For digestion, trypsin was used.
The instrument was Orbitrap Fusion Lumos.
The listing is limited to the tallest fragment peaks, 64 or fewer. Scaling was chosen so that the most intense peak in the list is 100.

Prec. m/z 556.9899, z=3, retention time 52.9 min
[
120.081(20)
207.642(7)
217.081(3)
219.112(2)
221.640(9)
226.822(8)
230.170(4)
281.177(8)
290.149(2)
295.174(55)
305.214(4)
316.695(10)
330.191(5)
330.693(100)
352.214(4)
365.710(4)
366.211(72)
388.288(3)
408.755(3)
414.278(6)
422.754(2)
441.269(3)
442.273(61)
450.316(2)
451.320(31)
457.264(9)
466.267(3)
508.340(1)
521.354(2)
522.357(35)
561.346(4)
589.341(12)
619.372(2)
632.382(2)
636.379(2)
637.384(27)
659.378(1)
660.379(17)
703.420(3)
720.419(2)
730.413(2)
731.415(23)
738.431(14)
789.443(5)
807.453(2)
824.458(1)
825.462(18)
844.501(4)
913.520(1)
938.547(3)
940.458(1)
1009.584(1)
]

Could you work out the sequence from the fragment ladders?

Precursor m/z 556.9899, charge 3+, neutral mass 1667.948 Da.

From a start of water plus a proton (19.018), the y ions read from the C-terminal end:
y1 451.320: +432.302 = K(+304.21)
y2 522.357: +71.037 = A
y3 637.384: +115.027 = maybe D
y4 738.431: +101.047 = T
y5 825.462: +87.031 = S
y6 938.547: +113.085 = L/I
y7 1009.584: +71.037 = A
Whole peptide (MH+) minus the last y ion: 659.37 = a gap that this step does not resolve

The b-ion series, read from the N-terminus, with a start of 1.007 (one proton):
b1 442.273: +441.266 = H with the terminal +304.21
b2 589.341: +147.068 = F
b3 660.379: +71.038 = A
b4 731.415: +71.036 = A
b5 844.501: +113.086 = L/I

Putting the steps together: (tmtpro)-HFAALST{115.027}AK(tmtpro). This is not a full sequence. L = Leu or Ile.

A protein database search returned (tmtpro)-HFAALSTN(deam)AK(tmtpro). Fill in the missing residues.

- N(deam): calculated 115.027, observed 115.027
The whole peptide comes to 1667.949 Da, against 1667.948 measured.

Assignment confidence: 99%
Marked peaks: y1 (451.320) | y2 (522.357) | y3 (637.384) | y4 (738.431) | y5 (825.462) | y6 (938.547) | y7 (1009.584) | b1 (442.273) | b1++ (221.640) | b2 (589.341) | b2++ (295.174) | b3 (660.379) | b3++ (330.693) | b4 (731.415) | b4++ (366.211) | b5 (844.501) | b5++ (422.754) | b6++ (466.267) | y3-H2O (619.372) | y4-H2O (720.419) | y5-H2O (807.453) | b6-H2O (913.520) | b6-H2O++ (457.264) | a1 (414.278) | a2 (561.346) | a3 (632.382) | a4 (703.420) | int. TN(deam) (217.081) | int. FA (219.112) | int. FAA (290.149) | F immonium (120.081) | intact tag (305.214)